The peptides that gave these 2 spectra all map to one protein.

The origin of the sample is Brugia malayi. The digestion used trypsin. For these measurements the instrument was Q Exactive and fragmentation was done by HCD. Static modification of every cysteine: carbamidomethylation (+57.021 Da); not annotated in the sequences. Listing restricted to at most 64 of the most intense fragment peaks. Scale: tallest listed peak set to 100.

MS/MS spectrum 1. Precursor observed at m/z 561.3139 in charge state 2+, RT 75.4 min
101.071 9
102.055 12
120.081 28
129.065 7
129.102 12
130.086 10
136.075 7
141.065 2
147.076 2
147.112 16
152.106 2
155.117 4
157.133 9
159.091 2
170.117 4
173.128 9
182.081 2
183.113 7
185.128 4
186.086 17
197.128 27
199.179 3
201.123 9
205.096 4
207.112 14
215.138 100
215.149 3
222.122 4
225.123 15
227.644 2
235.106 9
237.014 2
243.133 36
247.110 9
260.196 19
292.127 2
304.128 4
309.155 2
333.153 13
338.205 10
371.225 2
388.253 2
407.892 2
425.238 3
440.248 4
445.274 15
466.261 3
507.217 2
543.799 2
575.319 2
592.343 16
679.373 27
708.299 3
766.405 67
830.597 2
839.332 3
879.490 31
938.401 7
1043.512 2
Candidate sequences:
1. ELLSSFGQLK (99%)
Peak labels: 147.112 [y1+] | 260.196 [y2+] | 388.253 [y3+] | 445.274 [y4+] | 592.343 [y5+] | 679.373 [y6+] | 766.405 [y7+] | 879.490 [y8+] | 440.248 [y8++] | 243.133 [b2+] | 129.102 [y1-H2O+] | 130.086 [y1-NH3+] | 371.225 [y3-NH3+] | 575.319 [y5-NH3+] | 225.123 [b2-H2O+] | 338.205 [b3-H2O+] | 425.238 [b4-H2O+] | 102.055 [a1+] | 215.138 [a2+] | 173.128 [internal-LS-CO] | 183.113 [internal-LS-H2O] | 186.086 [internal-GQ] | 201.123 [internal-LS] | 205.096 [internal-FG] | 207.112 [internal-SF-CO] | 235.106 [internal-SF] | 292.127 [internal-SFG] | 333.153 [internal-FGQ] | 101.071 [immonium Q] | 120.081 [immonium F]

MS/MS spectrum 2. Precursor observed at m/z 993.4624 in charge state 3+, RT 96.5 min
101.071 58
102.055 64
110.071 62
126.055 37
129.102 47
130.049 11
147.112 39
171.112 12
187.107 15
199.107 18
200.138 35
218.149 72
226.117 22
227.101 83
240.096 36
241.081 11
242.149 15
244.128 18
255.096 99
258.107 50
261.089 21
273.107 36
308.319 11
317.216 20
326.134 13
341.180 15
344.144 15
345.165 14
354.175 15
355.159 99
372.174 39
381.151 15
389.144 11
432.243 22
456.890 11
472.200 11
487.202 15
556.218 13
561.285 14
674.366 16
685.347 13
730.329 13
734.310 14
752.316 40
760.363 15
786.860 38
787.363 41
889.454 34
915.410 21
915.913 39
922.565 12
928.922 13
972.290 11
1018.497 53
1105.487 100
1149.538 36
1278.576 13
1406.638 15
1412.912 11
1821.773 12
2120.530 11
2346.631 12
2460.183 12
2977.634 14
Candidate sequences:
1. [Acetyl]-TEVDQHPQQPEQLQEMETNLEDVAK (99%)
Peak labels: 147.112 [y1+] | 218.149 [y2+] | 317.216 [y3+] | 432.243 [y4+] | 561.285 [y5+] | 674.366 [y6+] | 889.454 [y8+] | 1018.497 [y9+] | 1149.538 [y10+] | 1278.576 [y11+] | 1406.638 [y12+] | 760.363 [y13++] | 273.107 [b2+] | 372.174 [b3+] | 487.202 [b4+] | 752.316 [b6+] | 1105.487 [b9+] | 730.329 [b12++] | 786.860 [b13++] | 915.410 [b15++] | 129.102 [y1-H2O+] | 200.138 [y2-H2O+] | 928.922 [y16-NH3++] | 255.096 [b2-H2O+] | 734.310 [b6-H2O+] | 171.112 [internal-VA] | 199.107 [internal-PE-CO] | 226.117 [internal-PQ] | 227.101 [internal-PE] | 240.096 [internal-EQ-H2O] | 242.149 [internal-QL] | 258.107 [internal-EQ] | 261.089 [internal-EM] | 326.134 [internal-EVD-H2O] | 344.144 [internal-EVD] | 354.175 [internal-PQQ] | 355.159 [internal-QPE] | 381.151 [internal-DQH] | 389.144 [internal-QEM] | 472.200 [internal-EVDQ] | 101.071 [immonium Q] | 102.055 [immonium E] | 110.071 [immonium H] | 787.363 [b13++ 13C] | 915.913 [b15++ 13C]

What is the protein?
Splicing factor U2AF subunit (bma-uaf-1, A0A0J9Y9I9).

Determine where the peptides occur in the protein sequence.
TEVDQHPQQPEQLQEMETNLEDVAK (2-26), ELLSSFGQLK (314-323).

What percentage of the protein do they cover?
Of 502 residues, they cover 35 (7%).